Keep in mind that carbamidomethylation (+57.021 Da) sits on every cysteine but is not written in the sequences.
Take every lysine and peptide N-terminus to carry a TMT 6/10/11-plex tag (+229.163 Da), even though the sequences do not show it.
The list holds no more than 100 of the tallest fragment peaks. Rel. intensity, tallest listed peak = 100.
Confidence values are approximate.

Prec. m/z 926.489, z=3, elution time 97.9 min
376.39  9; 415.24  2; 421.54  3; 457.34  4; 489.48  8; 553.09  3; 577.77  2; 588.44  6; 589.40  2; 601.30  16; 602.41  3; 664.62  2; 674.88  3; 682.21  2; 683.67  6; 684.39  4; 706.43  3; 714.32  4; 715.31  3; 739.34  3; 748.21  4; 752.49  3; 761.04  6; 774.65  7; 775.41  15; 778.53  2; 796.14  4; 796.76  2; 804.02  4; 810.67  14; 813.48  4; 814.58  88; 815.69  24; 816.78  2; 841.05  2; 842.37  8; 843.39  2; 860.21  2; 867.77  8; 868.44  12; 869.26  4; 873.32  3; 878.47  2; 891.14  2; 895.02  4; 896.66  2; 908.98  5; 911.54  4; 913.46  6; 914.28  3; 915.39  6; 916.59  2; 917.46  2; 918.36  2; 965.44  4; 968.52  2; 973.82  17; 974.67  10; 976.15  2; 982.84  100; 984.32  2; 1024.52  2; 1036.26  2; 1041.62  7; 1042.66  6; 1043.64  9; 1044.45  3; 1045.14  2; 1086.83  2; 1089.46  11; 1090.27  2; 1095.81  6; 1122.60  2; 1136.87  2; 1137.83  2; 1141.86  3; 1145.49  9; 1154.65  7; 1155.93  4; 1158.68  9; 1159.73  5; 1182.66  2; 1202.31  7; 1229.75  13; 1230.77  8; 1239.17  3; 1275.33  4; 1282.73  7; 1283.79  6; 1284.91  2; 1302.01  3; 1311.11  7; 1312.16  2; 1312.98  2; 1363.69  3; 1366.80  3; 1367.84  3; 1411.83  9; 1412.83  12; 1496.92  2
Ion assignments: 376.39 (y1 +K) | 489.48 (y2 +L) | 588.44 (y3 +V) | 814.58 (y5 +PE) | 1043.64 (y7 +ND) | 1158.68 (y8 +D) | 1229.75 (y9 +A) | 1366.80 (y10 +H) | 968.52 (y15++) | 1089.46 (y17++ +LQ) | 1239.17 (y20++ +NAD) | 415.24 (b2 +AN) | 601.30 (b4 +AD) | 842.37 (b6 +LQ) | 913.46 (b7 +A) | 1041.62 (b8 +Q) | 1154.65 (b9 +L) | 1282.73 (b10 +Q) | 1411.83 (b11 +E) | 706.43 (b11++) | 810.67 (b13++ +HA) | 867.77 (b14++ +D) | 982.84 (b16++ +ND) | 1145.49 (b19++ +PEV) | 911.54 (y6-H2O) | 973.82 (b16-H2O++ or b16-NH3++) | 589.40 (y3 M+1) | 602.41 (b4 M+1) | 815.69 (y5 M+1) | 843.39 (b6 M+1) | 914.28 (b7 M+1) | 1042.66 (b8 M+1) | 1044.45 (y7 M+1) | 1159.73 (y8 M+1) | 1230.77 (y9 M+1) | 1283.79 (b10 M+1) | 1367.84 (y10 M+1)
Best hit: ANADLQAQLQEHADNDPEVLK (0.99)
Molecular formula: C113[13C]8H195N31[15N]2O41
Calculated mass: 2776.4397 Da
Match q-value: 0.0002
Source protein: Meiotic nuclear division protein 1 (PAPYR_4438, A0ABQ8ULH7)
Location: 134-154
Species: Paratrimastix pyriformis

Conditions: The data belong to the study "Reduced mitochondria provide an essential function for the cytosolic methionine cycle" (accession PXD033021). Species of origin: Paratrimastix pyriformis. Experimental condition: material: cells; tmt channels: differential centrifugation subcellular fractions (LOPIT). Enzyme: trypsin. The measurements used Orbitrap Fusion as the mass spectrometer and CID for fragmentation. MS2 resolution: low (0.5 m/z tolerance).